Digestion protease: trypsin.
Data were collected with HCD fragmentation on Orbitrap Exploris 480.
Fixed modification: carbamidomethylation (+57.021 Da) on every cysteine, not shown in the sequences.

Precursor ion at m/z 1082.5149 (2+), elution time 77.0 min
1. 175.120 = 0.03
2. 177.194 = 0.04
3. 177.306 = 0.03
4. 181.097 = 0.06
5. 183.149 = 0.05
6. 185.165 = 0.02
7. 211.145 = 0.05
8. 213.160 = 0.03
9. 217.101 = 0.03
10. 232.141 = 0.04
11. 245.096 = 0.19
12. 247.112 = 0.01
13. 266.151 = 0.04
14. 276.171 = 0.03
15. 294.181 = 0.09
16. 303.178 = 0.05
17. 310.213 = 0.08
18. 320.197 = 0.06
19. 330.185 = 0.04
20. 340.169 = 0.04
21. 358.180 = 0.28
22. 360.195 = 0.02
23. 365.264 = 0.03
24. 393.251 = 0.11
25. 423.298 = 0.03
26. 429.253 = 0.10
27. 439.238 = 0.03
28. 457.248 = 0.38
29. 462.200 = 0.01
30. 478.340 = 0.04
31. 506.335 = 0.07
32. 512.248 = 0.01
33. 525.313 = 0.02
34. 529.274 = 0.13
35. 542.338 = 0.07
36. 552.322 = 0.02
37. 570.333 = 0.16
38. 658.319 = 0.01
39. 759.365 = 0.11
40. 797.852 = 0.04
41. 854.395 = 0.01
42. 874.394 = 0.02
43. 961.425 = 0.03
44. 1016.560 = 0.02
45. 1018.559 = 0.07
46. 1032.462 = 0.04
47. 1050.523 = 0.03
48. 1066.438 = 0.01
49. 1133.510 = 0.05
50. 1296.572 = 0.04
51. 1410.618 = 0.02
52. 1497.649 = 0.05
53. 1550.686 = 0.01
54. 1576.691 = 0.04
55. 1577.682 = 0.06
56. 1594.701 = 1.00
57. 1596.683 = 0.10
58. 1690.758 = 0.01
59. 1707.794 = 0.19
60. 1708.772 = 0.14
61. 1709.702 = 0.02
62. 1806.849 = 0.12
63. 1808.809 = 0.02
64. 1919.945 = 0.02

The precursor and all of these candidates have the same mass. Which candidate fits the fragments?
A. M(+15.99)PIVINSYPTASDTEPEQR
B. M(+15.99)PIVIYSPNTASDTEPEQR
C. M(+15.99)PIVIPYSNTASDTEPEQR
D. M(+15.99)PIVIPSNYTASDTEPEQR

Chosen: D (M(+15.99)PIVIPSNYTASDTEPEQR). b and y ions matched to peaks: 19 for A, 19 for B, 20 for C and 22 for D.

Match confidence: 0.99
Peak labels: 175.12 y1; 303.18 y2; 529.27 y4; 658.32 y5; 759.37 y6; 874.39 y7; 961.43 y8; 1032.46 y9; 1133.51 y10; 1296.57 y11; 1410.62 y12; 1497.65 y13; 1594.70 y14; 797.85 y14++; 1707.79 y15; 854.40 y15++; 1806.85 y16; 1919.95 y17; 245.10 b2; 358.18 b3; 457.25 b4; 570.33 b5; 512.25 y4-NH3; 1576.69 y14-H2O; 1577.68 y14-NH3; 1690.76 y15-NH3; 181.10 b2-CH4SO; 294.18 b3-CH4SO; 340.17 b3-H2O; 393.25 b4-CH4SO; 439.24 b4-H2O; 506.34 b5-CH4SO; 552.32 b5-H2O; 217.10 a2; 330.19 a3; 429.25 a4; 542.34 a5; 1050.52 precursor-CH4SO++; 183.15 internal-PI-CO; 185.17 internal-IV-CO; 211.15 internal-PI; 213.16 internal-IV; 310.21 internal-PIV; 423.30 internal-PIVI; 462.20 internal-PSNY